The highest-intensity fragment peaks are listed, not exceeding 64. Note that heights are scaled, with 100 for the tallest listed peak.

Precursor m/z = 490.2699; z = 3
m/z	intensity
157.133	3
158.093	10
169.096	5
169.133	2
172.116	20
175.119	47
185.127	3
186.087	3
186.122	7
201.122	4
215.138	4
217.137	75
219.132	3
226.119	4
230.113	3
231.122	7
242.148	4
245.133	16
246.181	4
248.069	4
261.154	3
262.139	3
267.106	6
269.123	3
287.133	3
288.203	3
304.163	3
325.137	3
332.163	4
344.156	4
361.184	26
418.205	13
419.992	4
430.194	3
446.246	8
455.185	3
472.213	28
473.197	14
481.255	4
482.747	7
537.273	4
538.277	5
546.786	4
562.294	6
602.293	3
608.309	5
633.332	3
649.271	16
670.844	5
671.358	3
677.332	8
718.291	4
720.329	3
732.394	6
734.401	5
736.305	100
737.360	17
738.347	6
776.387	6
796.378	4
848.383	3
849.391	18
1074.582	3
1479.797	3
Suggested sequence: KHEIK(cam)VDGQMVK
Reliability: low
Other contenders: n/a
Measured neutral mass: 1467.788 Da
Assigned peaks: 246.181 is y2, 562.294 is y5, 776.387 is y7, 481.255 is y8 2+, 1074.582 is y9, 670.844 is y11 2+, 546.786 is b9 2+, 538.277 is b9-NH3 2+

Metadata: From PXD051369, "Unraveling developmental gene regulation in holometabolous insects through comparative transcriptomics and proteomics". The sample analysed here came from Bombyx mori. Conditions of this sample: material: whole animal; time: egg, freshly laid (white); stage: egg. The proteins had been digested by trypsin. Instrument: Orbitrap Exploris 480, HCD.